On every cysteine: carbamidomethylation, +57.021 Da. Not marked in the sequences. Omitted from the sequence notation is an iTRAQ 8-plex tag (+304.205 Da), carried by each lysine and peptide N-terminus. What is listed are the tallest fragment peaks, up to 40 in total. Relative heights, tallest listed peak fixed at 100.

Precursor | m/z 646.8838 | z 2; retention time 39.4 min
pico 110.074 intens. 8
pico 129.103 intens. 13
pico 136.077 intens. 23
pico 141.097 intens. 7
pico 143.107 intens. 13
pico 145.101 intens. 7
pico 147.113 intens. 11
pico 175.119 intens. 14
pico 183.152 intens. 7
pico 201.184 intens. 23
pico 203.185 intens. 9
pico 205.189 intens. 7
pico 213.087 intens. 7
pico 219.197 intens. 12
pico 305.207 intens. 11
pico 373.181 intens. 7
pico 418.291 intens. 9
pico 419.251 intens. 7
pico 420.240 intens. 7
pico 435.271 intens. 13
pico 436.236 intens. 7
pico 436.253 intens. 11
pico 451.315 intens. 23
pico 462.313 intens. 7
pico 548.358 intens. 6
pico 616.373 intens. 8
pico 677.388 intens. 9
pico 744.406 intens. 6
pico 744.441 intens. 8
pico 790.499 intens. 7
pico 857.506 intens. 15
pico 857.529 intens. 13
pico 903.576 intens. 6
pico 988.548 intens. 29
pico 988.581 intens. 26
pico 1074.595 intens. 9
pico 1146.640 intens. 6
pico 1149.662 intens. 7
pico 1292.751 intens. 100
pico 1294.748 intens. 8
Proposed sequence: MLQLIQSR (0.90)
Calculated monoisotopic mass: 1291.7589 Da | Share of listed intensity explained: 15% | Backbone bonds with an ion: 5 of 7 | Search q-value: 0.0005 | Neutral mass: 1291.753 Da
Ion assignments: 175.12 = y1, 373.18 = y3-NH3, 436.25 = b1, 616.37 = y5, 677.39 = b3, 744.44 = y6, 857.53 = y7, 903.58 = b5

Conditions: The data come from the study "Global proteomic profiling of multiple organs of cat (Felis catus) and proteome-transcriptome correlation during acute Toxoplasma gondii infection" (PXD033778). Source organism: Felis catus. Conditions of this sample: time: 7 days post-infection. The enzyme used for digestion was trypsin. Instrument used: TripleTOF 5600.